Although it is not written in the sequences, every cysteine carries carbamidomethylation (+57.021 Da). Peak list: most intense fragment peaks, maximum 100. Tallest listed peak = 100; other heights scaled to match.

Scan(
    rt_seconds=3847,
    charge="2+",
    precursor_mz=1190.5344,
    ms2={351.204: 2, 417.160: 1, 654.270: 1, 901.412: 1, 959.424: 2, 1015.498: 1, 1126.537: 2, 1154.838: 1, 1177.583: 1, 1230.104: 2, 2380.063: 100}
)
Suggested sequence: ITTFDHADIYGDYTTEADFGK
ID confidence: weak, 60%
Lower-ranked matches: anything else (weak, 40%)
Neutral mass: 2379.054 Da
Labelled peaks:
- y3+, 351.204
- b8+, 901.412
- y17++, 959.424
- p+, 2380.063

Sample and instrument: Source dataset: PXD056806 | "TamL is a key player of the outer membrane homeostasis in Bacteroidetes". Species sampled: Flavobacterium johnsoniae. Experimental condition: medium: CYE medium. enzyme=trypsin. Which instrument? timsTOF Pro.